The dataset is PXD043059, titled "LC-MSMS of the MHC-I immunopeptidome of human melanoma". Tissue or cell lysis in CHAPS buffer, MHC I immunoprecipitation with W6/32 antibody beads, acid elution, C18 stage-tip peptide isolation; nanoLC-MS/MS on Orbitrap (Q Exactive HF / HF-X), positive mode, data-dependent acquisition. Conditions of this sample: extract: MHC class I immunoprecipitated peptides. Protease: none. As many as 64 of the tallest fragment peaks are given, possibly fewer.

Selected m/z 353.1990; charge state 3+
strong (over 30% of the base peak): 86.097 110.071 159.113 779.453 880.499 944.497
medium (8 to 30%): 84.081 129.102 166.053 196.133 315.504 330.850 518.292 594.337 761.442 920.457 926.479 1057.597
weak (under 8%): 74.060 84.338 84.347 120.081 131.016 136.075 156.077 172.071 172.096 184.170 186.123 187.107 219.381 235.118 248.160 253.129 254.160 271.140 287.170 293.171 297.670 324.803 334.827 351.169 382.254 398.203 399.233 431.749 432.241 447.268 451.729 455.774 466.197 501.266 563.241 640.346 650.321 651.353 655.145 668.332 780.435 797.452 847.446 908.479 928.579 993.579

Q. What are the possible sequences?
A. IPRKPDGKM[+15.9949] (confidence 99%)

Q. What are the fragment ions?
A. Imm-K-NH3 84.081 | Imm-L/I 86.097 | y1 166.053 | y3-CH4SO 287.170 | y8^3 315.504 | y3 351.169 | internal-PRK 382.254 | internal-KPDG 398.203 | y4 466.197 | internal-PRKPD 594.337 | internal-PRKPDG 651.353 | y7 847.446 | y8-CH4SO 880.499 | y8-H2O 926.479 | y8 944.497